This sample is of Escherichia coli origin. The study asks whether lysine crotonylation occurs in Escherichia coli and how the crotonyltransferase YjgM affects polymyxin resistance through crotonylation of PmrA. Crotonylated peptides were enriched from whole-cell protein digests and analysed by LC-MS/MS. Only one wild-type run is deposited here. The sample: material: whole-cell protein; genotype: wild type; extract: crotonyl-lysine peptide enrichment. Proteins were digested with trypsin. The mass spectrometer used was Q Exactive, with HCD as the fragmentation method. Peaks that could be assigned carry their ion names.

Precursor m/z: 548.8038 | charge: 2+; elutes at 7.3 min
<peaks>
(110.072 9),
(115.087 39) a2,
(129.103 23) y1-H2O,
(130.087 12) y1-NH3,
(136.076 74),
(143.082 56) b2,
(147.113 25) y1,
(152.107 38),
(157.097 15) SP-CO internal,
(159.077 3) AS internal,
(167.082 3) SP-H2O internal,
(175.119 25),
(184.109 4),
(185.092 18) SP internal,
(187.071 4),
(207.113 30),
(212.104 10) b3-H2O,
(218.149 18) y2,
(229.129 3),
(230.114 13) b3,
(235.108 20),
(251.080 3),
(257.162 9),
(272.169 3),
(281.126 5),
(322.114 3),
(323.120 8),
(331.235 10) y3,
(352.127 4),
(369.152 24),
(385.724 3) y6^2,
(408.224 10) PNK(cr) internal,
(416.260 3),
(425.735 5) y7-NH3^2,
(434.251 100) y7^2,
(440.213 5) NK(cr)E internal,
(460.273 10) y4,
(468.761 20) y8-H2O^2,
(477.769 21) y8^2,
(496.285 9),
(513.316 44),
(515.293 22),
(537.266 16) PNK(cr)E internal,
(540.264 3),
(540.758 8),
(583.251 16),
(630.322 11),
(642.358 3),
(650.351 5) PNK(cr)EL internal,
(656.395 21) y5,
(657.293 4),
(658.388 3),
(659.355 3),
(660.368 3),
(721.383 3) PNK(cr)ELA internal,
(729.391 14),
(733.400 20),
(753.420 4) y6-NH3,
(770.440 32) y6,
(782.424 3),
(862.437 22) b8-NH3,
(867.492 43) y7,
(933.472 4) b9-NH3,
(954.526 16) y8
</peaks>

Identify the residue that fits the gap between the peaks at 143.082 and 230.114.
Taking the difference yields 87.032, in agreement with serine (S), residue mass 87.032.

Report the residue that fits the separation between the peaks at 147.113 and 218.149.
That is a gap of 71.036, so it matches alanine (A) (residue mass 71.037).

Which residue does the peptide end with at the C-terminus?
Lysine, written K.

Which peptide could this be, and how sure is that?
AASPNK(cr)ELAK
How sure: probable, 90%

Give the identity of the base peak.
It is y7^2 at m/z 434.251: the last 7 residues (PNKELAK), charge 2+.

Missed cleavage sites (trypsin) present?
No.

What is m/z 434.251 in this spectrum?
You are looking at y7^2 at m/z 434.251, which corresponds to the last 7 residues (PNKELAK), charge 2+.

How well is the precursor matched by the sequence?
The m/z calculates to 548.8035, so the error is +0.6 ppm.